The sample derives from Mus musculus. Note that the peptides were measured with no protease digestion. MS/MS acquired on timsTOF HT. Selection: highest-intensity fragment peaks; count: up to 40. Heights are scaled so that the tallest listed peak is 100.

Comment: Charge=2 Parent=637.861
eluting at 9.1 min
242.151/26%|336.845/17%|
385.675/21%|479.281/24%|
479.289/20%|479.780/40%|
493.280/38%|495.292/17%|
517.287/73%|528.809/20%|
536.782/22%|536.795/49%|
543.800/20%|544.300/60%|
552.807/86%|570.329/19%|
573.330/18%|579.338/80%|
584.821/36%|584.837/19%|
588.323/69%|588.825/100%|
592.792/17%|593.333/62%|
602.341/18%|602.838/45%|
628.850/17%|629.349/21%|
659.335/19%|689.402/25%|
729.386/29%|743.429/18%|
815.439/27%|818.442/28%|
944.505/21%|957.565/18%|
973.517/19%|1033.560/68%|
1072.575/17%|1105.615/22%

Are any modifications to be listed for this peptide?
No.

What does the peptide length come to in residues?
It has 13 residues.

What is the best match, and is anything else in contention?
VAASKERSGVSLA (very high)

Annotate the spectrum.
242.151 b3 | 493.280 b10^2 | 517.287 y10^2 | 536.795 b11^2 | 543.800 y11-H2O^2 | 544.300 y11-NH3^2 | 552.807 y11^2 | 584.821 b12-NH3^2 | 588.323 y12^2 | 588.825 y12^2 13C | 593.333 b12^2 | 628.850 precursor-H2O^2 | 629.349 precursor-NH3^2 | 689.402 y7 | 818.442 y8 | 1033.560 y10 | 1072.575 b11